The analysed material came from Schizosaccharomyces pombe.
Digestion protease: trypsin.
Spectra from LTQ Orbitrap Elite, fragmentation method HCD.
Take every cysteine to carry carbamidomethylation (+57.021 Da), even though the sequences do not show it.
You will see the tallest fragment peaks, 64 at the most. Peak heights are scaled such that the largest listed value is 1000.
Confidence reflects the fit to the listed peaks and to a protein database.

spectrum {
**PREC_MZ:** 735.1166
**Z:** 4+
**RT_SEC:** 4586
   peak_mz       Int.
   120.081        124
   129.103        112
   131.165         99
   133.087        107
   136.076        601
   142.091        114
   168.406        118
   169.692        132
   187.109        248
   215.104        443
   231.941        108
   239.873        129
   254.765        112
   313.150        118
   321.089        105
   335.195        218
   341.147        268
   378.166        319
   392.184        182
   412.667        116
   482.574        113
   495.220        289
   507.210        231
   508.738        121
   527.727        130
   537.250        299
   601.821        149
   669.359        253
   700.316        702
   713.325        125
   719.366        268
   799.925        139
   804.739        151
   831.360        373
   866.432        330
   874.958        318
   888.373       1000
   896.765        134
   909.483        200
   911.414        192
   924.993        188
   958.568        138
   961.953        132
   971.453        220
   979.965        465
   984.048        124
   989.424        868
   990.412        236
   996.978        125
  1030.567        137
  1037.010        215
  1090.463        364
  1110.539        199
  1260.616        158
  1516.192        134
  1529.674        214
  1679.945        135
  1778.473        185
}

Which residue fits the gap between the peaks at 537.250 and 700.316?
The interval measures 163.066 and matches tyrosine (Y), residue mass 163.063.

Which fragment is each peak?
335.195 -> y3 | 537.250 -> y5 | 700.316 -> y6 | 831.360 -> y7 | 888.373 -> y8 | 989.424 -> y9 | 495.220 -> y9^2 | 1090.463 -> y10 | 1529.674 -> y14 | 979.965 -> y18^2 | 215.104 -> b2 | 378.166 -> b3 | 719.366 -> b6 | 866.432 -> b7 | 874.958 -> b15^2 | 129.103 -> y1-H2O | 971.453 -> y18-NH3^2 | 187.109 -> a2 | 341.147 -> int(PEN) | 392.184 -> int(DYL) | 507.210 -> int(DYLD) | 120.081 -> Imm-F | 136.076 -> Imm-Y

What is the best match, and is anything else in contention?
1. VDYLDLFLTSLKPENVTTGMYSDTSK - confident, 99%

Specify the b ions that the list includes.
b2, b3, b6, b7 and b15.